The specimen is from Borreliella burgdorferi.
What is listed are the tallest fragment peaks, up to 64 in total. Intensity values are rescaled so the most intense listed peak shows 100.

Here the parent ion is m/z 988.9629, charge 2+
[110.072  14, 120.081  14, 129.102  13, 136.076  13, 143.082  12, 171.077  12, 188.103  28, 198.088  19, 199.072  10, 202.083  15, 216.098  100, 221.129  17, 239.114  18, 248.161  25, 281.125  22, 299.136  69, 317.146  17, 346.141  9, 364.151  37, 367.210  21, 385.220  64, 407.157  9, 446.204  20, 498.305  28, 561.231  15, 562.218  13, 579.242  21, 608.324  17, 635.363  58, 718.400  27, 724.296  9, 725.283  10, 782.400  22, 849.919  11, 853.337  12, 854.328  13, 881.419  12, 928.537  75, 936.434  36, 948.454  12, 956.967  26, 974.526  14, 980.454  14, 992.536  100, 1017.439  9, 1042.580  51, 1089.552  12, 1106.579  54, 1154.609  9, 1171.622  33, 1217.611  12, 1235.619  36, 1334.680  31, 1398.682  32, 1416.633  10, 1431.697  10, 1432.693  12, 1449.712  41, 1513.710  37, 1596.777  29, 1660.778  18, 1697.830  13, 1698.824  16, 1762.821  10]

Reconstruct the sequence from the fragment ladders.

With a charge of 2+, the precursor at m/z 988.9629 amounts to 1975.911 Da as a neutral molecule.

Stepping through the y ions from the C-terminus, beginning from water plus a proton (19.018):
y2 248.161: +229.143 = a gap consistent with K + T
y3 385.220: +137.059 = H
y4 498.305: +113.085 = L/I
y5 635.363: +137.058 = H
y6 782.400: +147.037 = M(+15.99)
y8 992.536: +210.136 = a gap consistent with L/I + P
y9 1106.579: +114.043 = N
y10 1235.619: +129.040 = E
y11 1398.682: +163.063 = Y
y12 1513.710: +115.028 = D
y13 1660.778: +147.068 = F
MH+ minus the last y ion: 316.14 = a gap consistent with C(+57.02) + R

b series, read from the N-terminus, starting from a proton (1.007):
b2 216.098: +215.091 = a gap consistent with N + T, or Q + S
b3 317.146: +101.048 = T
b5 579.242: +262.096 = a gap consistent with D + F, or M + M

Together the steps give [215.091 Da]TFDYEN[210.136 Da]M(+15.99)HLH[229.143 Da], with each open stretch written as its mass. Read L as L or I.

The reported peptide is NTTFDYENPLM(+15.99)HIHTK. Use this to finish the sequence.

215.091 = NT (calculated 215.091)
210.136 = PL (calculated 210.137)
229.143 = TK (calculated 229.143)
Whole peptide: calculated 1975.910 Da, measured 1975.911.

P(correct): 0.99
Peak assignments:
ion	m/z
imm(H)	110.072
imm(F)	120.081
y(1)-18	129.102
imm(Y)	136.076
a(2)	188.103
b(2)-18	198.088
b(2)-17	199.072
b(2)	216.098
internal-HT	239.114
y(2)	248.161
b(3)-18	299.136
b(3)	317.146
internal-TFD-18	346.141
internal-TFD	364.151
y(3)-18	367.210
y(3)	385.220
internal-YEN	407.157
b(4)-18	446.204
y(4)	498.305
b(5)-18	561.231
b(5)-17	562.218
b(5)	579.242
internal-PLM(+15.99)HI	608.324
y(5)	635.363
y(6)-64	718.400
b(6)-18	724.296
b(6)-17	725.283
y(6)	782.400
b(7)-18	853.337
b(7)-17	854.328
y(14)^2+	881.419
y(8)-64	928.537
precursor-64^2+	956.967
y(8)-18	974.526
precursor-17^2+	980.454
y(8)	992.536
y(9)-64	1042.580
y(9)-17	1089.552
y(9)	1106.579
y(10)-64	1171.622
y(10)-18	1217.611
y(10)	1235.619
y(11)-64	1334.680
y(11)	1398.682
y(12)-64	1449.712
y(12)	1513.710
y(13)-64	1596.777
y(13)	1660.778
y(14)-64	1697.830
y(14)-64 M+1	1698.824